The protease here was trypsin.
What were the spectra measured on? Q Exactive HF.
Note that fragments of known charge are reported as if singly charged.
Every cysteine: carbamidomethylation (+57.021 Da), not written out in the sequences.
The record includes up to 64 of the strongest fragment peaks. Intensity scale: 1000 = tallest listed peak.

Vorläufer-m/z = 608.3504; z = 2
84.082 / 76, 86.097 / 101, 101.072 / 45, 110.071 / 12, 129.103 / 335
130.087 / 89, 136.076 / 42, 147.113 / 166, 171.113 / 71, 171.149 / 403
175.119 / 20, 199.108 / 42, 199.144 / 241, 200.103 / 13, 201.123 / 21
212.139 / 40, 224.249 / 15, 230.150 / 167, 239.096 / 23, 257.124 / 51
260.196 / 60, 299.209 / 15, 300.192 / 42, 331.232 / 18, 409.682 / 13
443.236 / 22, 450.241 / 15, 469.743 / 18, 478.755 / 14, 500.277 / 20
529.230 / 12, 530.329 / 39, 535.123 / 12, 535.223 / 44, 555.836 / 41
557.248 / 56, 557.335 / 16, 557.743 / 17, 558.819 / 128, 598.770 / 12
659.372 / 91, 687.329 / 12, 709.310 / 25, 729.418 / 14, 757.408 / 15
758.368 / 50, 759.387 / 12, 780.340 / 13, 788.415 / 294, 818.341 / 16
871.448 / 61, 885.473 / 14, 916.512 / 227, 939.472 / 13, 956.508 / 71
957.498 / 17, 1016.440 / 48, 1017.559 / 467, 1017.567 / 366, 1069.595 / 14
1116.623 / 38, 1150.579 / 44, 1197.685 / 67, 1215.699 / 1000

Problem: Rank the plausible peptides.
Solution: VVTKEEAQAIK, secure

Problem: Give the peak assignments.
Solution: 1215.699 = precursor, 1017.559 = y9, 171.149 = a2, 129.103 = y1-H2O, 788.415 = y7, 199.144 = b2, 916.512 = y8, 230.150 = int. TK, 147.113 = y1, 558.819 = y10 2+, 86.097 = imm(L/I), 659.372 = y6, 130.087 = y1-NH3, 84.082 = imm(K-NH3), 956.508 = b9, 260.196 = y2, 101.072 = imm(Q), 300.192 = b3, 212.139 = int. TK-H2O, 530.329 = y5, 1116.623 = y10, 443.236 = b8 2+, 201.123 = int. VT, 500.277 = y9-H2O 2+, 331.232 = y3, 469.743 = b9-H2O 2+, 557.335 = b5, 450.241 = y8-NH3 2+, 757.408 = b7, 729.418 = a7, 1069.595 = b10, 885.473 = b8, 478.755 = b9 2+, 200.103 = int. AQ, 939.472 = b9-NH3

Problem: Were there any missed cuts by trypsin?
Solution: The chain stayed uncut after K4, which makes 1.

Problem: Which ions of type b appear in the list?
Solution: b2, b3, b5, b7, b8, b9 and b10.

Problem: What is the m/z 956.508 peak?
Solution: m/z 956.508 represents b9, namely the first 9 residues (VVTKEEAQA), charge 1+.